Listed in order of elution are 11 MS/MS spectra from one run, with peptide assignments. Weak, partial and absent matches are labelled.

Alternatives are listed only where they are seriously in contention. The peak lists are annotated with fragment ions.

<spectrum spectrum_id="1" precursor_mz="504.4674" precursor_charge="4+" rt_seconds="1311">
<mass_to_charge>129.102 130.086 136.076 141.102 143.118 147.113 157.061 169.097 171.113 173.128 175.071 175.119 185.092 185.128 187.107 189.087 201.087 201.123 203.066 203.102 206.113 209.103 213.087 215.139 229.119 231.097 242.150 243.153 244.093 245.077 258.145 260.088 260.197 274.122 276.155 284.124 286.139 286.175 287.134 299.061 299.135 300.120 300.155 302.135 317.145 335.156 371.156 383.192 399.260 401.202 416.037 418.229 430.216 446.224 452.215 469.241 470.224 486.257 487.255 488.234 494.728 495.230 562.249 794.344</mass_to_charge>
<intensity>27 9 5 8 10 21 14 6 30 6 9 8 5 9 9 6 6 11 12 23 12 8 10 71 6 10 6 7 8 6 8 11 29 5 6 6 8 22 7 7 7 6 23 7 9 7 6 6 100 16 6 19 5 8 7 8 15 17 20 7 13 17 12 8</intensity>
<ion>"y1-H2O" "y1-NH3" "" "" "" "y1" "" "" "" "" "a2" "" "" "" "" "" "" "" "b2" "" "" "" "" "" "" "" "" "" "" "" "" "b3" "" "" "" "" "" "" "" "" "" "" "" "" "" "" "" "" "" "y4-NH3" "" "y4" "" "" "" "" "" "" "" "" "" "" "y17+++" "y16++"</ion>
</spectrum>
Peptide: SDGAPASDSKPSSTEAAPSSK with a calcium ion in place of two protons (+37.947 Da); the site is not settled
Confidence: 40%
Runners-up: anything else, probability 60%
Observed mass: 2013.840 Da

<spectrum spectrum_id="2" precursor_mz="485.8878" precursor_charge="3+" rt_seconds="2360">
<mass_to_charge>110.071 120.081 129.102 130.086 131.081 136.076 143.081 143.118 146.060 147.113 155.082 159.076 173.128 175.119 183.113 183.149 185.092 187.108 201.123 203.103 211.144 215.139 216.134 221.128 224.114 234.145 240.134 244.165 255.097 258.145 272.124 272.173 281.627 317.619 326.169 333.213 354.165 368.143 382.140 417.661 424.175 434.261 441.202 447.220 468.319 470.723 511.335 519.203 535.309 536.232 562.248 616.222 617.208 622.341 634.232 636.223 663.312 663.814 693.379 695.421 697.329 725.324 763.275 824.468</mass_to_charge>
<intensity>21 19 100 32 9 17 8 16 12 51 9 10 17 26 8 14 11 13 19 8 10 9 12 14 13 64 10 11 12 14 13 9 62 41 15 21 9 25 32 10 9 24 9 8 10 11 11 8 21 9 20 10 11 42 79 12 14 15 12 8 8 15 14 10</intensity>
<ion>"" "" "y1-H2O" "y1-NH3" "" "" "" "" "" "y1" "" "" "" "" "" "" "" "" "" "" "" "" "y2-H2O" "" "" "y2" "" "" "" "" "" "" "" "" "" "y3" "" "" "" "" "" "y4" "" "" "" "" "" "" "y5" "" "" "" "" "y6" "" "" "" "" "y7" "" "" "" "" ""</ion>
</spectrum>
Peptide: NPLGDDEASTTVSK and a sodium ion in place of a proton (+21.982 Da), position not fixed by the fragments
Confidence: 90%
Runners-up: none found
Protein match: Rhodopsin (RHO, P02699) | Observed mass: 1454.642 Da

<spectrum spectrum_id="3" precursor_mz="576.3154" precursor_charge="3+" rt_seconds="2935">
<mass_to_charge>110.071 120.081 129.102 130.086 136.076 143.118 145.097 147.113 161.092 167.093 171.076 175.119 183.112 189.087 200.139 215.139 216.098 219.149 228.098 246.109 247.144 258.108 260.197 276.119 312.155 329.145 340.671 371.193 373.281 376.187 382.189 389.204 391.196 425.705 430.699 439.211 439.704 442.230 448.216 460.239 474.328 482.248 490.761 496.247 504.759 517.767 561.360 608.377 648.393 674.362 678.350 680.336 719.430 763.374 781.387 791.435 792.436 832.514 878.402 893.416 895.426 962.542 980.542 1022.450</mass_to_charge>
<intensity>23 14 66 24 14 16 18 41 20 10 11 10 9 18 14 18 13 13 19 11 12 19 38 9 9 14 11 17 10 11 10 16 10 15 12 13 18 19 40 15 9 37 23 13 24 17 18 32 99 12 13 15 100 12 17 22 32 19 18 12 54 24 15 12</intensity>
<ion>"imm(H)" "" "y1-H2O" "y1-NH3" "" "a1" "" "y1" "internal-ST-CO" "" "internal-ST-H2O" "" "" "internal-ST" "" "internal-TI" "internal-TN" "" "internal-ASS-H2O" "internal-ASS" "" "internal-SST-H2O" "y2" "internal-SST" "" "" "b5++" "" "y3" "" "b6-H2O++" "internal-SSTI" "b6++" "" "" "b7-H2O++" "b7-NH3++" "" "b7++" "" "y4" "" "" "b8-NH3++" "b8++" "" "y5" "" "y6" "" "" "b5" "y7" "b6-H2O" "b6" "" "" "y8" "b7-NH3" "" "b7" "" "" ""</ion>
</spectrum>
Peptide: [+57.0215]-IKHEDTNLASSTIIK
Confidence: 55%
Runners-up: IKH[+57.0215]EDTNLASSTIIK, probability 15%; anything else, probability 30%
Localization is not certain.
Observed mass: 1725.924 Da

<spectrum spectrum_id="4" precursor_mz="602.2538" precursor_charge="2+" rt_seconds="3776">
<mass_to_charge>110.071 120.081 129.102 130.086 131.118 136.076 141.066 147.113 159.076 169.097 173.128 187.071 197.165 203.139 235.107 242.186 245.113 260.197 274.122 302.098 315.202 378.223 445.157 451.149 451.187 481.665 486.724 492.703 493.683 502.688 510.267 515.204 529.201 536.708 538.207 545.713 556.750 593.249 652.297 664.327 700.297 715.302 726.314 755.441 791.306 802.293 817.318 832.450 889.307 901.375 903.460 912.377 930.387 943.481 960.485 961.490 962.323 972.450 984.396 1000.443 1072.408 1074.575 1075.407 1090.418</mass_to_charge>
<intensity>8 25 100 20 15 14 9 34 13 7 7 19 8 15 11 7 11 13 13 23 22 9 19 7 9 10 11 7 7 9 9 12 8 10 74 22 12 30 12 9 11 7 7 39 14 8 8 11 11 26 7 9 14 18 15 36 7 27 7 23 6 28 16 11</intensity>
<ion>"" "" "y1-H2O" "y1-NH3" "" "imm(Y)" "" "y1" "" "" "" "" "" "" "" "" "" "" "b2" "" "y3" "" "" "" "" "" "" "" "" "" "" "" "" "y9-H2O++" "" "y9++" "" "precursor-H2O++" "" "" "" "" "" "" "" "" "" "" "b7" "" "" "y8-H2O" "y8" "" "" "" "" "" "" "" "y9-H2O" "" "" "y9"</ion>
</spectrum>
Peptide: IC[+57.0215]YDALDPAK with a calcium ion in place of two protons (+37.947 Da) (unlocalised)
Confidence: 40%
Runners-up: anything else, probability 60%
Observed mass: 1202.493 Da

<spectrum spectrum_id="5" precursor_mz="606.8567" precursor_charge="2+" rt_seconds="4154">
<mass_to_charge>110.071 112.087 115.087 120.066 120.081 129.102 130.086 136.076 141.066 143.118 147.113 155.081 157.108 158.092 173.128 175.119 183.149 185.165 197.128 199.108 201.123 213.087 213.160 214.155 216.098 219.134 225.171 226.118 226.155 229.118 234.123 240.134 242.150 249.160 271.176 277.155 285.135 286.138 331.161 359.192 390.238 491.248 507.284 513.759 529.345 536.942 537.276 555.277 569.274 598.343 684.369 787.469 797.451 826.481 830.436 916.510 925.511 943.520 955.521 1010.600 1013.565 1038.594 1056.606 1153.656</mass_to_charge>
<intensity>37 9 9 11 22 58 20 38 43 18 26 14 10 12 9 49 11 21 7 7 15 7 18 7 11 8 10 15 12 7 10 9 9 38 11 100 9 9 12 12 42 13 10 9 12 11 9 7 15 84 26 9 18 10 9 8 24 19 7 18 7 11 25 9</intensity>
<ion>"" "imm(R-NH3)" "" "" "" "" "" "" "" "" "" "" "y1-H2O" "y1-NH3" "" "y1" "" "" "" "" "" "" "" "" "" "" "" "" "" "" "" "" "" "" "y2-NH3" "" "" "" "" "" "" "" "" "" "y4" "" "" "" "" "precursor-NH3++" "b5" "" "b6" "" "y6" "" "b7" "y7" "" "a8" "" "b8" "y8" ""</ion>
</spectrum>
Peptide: RLLD[+57.0215]ELQLR
Confidence: 40%
Runners-up: RLLDE[+57.0215]LQLR, probability 35%; anything else, probability 25%
Localization is not certain.
Observed mass: 1211.699 Da

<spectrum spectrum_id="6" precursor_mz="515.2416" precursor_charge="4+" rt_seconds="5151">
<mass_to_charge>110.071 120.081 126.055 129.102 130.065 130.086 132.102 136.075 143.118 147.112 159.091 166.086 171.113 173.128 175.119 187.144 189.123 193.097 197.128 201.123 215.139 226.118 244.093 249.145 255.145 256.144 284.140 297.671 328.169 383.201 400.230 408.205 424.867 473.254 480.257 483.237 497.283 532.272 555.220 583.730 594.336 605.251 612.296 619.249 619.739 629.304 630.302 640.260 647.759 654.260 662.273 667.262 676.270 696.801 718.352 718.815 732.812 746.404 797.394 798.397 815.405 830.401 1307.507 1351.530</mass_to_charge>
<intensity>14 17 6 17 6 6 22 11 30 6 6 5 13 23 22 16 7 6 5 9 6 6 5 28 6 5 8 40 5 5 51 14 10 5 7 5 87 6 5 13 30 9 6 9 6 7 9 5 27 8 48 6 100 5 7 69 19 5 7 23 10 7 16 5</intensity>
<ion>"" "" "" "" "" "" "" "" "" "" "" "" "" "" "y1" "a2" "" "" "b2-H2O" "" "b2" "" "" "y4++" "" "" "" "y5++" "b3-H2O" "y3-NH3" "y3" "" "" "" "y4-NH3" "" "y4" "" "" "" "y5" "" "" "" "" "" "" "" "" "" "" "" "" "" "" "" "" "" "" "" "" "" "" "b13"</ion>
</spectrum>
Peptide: LTMLPEC[+57.0215]PEGAGGLPPPQR and a calcium ion in place of two protons (+37.947 Da), position not fixed by the fragments
Confidence: 40%
Runners-up: anything else, probability 60%
Observed mass: 2056.937 Da

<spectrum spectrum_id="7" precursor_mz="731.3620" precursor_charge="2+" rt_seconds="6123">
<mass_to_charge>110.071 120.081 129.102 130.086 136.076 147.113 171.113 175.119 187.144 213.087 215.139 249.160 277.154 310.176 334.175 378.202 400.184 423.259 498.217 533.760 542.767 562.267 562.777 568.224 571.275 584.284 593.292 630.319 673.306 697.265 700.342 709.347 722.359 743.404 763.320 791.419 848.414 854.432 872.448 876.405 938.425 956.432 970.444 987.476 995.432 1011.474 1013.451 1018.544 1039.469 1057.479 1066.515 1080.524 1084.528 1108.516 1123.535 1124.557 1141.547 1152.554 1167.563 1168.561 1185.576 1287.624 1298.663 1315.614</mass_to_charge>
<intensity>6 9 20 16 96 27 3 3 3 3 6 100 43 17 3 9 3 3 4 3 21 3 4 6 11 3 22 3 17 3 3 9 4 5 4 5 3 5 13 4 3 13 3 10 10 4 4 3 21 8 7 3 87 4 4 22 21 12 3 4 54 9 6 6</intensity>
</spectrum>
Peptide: unidentified
Observed mass: 1460.709 Da

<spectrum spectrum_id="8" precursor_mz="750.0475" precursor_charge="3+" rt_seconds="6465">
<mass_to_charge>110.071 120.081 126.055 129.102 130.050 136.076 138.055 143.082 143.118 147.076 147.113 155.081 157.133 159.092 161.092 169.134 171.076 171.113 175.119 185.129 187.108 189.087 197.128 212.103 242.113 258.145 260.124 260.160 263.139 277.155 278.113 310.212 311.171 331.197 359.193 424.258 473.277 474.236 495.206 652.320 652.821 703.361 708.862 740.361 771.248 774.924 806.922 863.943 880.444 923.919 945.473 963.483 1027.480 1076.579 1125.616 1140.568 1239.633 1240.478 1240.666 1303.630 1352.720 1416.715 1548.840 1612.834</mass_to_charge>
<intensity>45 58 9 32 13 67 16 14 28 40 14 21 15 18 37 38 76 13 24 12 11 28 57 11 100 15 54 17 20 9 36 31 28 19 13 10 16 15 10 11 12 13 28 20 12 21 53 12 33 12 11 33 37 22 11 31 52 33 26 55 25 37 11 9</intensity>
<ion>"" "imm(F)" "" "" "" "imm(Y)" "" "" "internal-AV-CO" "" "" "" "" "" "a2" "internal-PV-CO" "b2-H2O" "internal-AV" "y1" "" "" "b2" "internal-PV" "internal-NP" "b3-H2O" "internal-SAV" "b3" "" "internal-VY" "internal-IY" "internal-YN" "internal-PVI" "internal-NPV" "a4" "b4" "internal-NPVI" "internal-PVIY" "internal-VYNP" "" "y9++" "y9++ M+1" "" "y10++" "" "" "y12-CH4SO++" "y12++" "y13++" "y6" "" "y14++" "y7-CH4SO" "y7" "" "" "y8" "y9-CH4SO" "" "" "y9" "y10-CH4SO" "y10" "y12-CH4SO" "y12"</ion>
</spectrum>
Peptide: TSAVYNPVIYIM[+15.9949]MNK[+57.0215]QFR
Confidence: 40%
Runners-up: TSAVYNPVIYIM[+15.9949]M[+57.0215]NKQFR, probability 25%; anything else, probability 35%
Localization is not certain.
Observed mass: 2247.121 Da

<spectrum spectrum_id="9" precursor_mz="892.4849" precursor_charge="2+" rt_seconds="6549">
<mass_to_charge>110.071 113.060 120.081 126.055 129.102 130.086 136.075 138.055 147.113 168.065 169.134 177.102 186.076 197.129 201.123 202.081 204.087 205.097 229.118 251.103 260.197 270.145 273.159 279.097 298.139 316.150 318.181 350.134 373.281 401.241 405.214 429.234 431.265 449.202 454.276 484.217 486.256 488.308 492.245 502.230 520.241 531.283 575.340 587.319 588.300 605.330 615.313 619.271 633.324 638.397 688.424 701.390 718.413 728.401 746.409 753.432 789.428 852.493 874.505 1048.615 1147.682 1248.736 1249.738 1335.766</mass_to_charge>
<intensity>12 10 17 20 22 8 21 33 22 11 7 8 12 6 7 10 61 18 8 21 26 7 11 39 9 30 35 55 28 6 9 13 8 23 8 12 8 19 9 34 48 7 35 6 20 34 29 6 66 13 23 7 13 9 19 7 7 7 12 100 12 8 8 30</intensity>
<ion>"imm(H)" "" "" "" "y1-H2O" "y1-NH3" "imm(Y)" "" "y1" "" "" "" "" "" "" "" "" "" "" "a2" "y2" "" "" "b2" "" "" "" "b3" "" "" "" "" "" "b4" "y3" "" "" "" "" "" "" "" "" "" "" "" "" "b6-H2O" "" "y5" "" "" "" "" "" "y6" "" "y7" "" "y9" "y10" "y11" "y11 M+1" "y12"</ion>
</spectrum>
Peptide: DYAVSTVPVVDALH[+57.0215]LK
Confidence: 90%
Runners-up: none found
Formula: C81H130N20O25 | Mass error: +2.0 ppm | Share of listed intensity explained: 36% | Protein match: N(G),N(G)-dimethylarginine dimethylaminohydrolase 1 (DDAH1, P56965) | Observed mass: 1782.955 Da

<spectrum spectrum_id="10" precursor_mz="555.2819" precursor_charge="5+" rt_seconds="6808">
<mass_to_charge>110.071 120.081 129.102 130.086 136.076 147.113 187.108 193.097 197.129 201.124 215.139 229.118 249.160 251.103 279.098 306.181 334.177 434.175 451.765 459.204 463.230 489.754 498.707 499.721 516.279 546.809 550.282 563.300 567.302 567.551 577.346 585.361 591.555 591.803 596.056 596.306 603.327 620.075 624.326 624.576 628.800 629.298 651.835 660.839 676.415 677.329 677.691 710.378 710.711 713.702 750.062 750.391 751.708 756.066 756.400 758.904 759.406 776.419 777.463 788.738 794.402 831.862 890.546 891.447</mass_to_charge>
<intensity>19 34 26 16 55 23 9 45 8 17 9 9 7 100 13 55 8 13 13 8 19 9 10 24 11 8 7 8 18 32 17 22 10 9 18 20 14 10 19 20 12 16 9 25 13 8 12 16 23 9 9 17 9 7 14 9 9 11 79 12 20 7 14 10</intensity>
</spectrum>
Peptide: not identified
Observed mass: 2771.373 Da

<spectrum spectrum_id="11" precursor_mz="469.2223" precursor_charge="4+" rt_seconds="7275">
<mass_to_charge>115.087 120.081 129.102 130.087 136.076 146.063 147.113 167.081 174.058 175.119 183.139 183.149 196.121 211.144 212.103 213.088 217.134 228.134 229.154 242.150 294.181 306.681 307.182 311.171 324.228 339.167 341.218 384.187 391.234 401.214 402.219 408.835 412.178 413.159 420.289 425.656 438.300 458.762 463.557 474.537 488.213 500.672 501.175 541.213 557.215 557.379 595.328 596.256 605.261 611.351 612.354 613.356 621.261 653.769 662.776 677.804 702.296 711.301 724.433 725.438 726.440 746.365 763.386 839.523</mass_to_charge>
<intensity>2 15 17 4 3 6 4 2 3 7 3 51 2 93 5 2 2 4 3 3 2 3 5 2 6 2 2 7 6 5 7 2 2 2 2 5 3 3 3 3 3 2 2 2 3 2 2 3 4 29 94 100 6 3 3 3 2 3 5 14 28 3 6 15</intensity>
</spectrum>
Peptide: not identified
Observed mass: 1872.860 Da

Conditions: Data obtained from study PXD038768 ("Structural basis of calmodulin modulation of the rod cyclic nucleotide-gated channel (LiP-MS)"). Biological source: Bos taurus. Sample conditions: material: rod outer segment membranes. Enzymatic digestion was performed using trypsin. How were the spectra acquired? On Orbitrap Exploris 480, using HCD.